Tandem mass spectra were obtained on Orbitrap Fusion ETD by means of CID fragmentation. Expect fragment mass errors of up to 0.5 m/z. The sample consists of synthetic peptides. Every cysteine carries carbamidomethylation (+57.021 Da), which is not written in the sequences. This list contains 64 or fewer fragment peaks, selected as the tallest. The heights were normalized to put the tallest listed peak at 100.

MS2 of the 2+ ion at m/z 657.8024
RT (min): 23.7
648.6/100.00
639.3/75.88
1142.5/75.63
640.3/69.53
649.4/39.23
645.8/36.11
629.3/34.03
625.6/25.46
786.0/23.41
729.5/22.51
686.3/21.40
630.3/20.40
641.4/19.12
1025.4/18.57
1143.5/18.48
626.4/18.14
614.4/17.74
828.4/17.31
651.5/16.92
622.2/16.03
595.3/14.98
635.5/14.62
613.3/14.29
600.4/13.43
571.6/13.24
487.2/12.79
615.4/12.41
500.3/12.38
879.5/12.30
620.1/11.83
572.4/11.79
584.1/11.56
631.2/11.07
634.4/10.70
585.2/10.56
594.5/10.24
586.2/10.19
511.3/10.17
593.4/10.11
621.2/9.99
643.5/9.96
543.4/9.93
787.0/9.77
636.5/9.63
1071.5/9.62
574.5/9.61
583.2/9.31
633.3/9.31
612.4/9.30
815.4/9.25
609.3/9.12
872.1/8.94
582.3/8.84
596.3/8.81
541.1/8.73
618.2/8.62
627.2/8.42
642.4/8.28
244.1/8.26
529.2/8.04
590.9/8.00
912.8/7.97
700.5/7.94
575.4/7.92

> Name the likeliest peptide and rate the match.
M[Oxidation]AAPLEAQDQAPG
Certainty: 0.99
Could also be: nothing close

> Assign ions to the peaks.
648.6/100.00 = prec-H2O++
639.3/75.88 = ?
1142.5/75.63 = b11
640.3/69.53 = ?
649.4/39.23 = ?
645.8/36.11 = ?
629.3/34.03 = b6
625.6/25.46 = ?
786.0/23.41 = ?
729.5/22.51 = ?
686.3/21.40 = y7
630.3/20.40 = ?
641.4/19.12 = ?
1025.4/18.57 = y10
1143.5/18.48 = b11 13C
626.4/18.14 = ?
614.4/17.74 = ?
828.4/17.31 = b8
651.5/16.92 = ?
622.2/16.03 = ?
595.3/14.98 = ?
635.5/14.62 = ?
613.3/14.29 = ?
600.4/13.43 = ?
571.6/13.24 = ?
487.2/12.79 = y5
615.4/12.41 = ?
500.3/12.38 = b5
879.5/12.30 = ?
620.1/11.83 = ?
572.4/11.79 = ?
584.1/11.56 = ?
631.2/11.07 = ?
634.4/10.70 = ?
585.2/10.56 = ?
594.5/10.24 = ?
586.2/10.19 = ?
511.3/10.17 = ?
593.4/10.11 = ?
621.2/9.99 = ?
643.5/9.96 = ?
543.4/9.93 = ?
787.0/9.77 = ?
636.5/9.63 = ?
1071.5/9.62 = b10
574.5/9.61 = ?
583.2/9.31 = ?
633.3/9.31 = ?
612.4/9.30 = ?
815.4/9.25 = y8
609.3/9.12 = ?
872.1/8.94 = ?
582.3/8.84 = ?
596.3/8.81 = ?
541.1/8.73 = ?
618.2/8.62 = ?
627.2/8.42 = ?
642.4/8.28 = ?
244.1/8.26 = y3
529.2/8.04 = ?
590.9/8.00 = ?
912.8/7.97 = ?
700.5/7.94 = b7
575.4/7.92 = ?

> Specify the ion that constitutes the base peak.
m/z 648.6 is identified as prec-H2O++, representing the whole peptide after loss of water.

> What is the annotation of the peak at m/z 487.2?
m/z 487.2 is assigned as y5, that is, the last 5 residues (DQAPG), charge 1+.